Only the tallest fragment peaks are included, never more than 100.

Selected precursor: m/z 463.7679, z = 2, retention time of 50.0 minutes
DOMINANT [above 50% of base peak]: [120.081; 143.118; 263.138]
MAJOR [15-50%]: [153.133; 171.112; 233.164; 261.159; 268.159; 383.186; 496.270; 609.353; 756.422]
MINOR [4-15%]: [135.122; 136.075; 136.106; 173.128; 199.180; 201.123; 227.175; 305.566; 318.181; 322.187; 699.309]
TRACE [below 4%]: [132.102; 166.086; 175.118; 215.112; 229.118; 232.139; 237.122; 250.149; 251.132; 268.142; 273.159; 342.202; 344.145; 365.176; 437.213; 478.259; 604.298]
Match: GLFIIDDK[Label:13C(6)]
Assignment confidence: almost certain, 99%
Calculated monoisotopic mass: 925.5216 Da | Mass error: -0.4 ppm | Neutral mass: 925.521 Da
Annotation: 153.133 (y1 +K[Label:13C(6)]) | 268.159 (y2 +D) | 383.186 (y3 +D) | 496.270 (y4 +I) | 609.353 (y5 +I) | 756.422 (y6 +F) | 171.112 (b2 +GL) | 318.181 (b3 +F) | 135.122 (y1-H2O) | 136.106 (y1-NH3) | 250.149 (y2-H2O) | 251.132 (y2-NH3) | 365.176 (y3-H2O) | 478.259 (y4-H2O) | 143.118 (a2) | 199.180 (int. II-CO) | 201.123 (int. ID-CO) | 227.175 (int. II) | 229.118 (int. ID) | 233.164 (int. LF-CO) | 261.159 (int. LF) | 342.202 (int. IID) | 344.145 (int. IDD) | 120.081 (imm. F)

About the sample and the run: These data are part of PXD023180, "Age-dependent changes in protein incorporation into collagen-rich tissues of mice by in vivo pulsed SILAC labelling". The sample analysed here came from Mus musculus. Sample details: treatment: pulsed SILAC heavy lysine diet. Digestion enzyme: trypsin. Precursors were fragmented using HCD.